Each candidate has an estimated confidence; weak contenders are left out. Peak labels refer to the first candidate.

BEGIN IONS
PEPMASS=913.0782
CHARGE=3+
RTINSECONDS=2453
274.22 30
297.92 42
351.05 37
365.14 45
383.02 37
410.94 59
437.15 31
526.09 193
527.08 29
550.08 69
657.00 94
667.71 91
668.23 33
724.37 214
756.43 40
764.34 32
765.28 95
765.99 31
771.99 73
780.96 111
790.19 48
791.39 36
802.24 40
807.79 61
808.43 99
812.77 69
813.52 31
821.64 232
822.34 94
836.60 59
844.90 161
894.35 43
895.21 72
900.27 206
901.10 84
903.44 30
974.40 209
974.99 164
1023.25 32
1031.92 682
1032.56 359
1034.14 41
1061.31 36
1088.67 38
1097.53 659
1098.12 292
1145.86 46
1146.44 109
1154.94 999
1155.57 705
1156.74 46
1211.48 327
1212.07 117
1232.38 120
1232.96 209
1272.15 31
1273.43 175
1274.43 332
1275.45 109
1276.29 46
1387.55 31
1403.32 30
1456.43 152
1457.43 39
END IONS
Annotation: y2 = 274.22; b5-H2O = 526.09; b5-H2O isotope = 527.08; y11^2 = 667.71; y12^2 = 724.37; y13^2 = 780.96; b7 = 790.19; y20^3 = 808.43; y14^2 = 844.90; y15-H2O^2 or y15-NH3^2 = 900.27; b8-H2O = 903.44; y16^2 = 974.40; y17^2 = 1031.92; y18-H2O^2 = 1088.67; y18^2 = 1097.53; y19-H2O^2 or y19-NH3^2 = 1146.44; y19^2 = 1154.94; y20^2 = 1211.48; b21^2 = 1232.96
Proposed peptides: {"EGEIDMDMQQILSDEEVEEKDVR": 0.99}
Theoretical neutral mass: 2736.2106 Da
Mass error: +0.8 ppm
Bonds covered: 10 of 22
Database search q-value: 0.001
Protein match: Ferredoxin (fdx, P00216)
Residues: 78-100
Protein's organism: Halobacterium salinarum
Neutral mass: 2736.213 Da

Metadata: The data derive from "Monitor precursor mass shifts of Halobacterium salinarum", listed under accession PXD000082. Species listed for the study: Halobacterium salinarum and Homo sapiens. Cells lysed; gas vesicles removed by flotation and ultracentrifugation (GV-depleted lysate); proteins trypsin-digested, C18 spin-column cleanup; LC-MS/MS on LTQ-Orbitrap XL, SEQUEST search. The sample: strain: NRC-1; material: gas vesicle-depleted cell lysate; medium: complex Halobacterium medium with trace metals (CM+). For digestion, trypsin was used. Fragmentation was done with CID. Fragment tolerance: 0.5 m/z.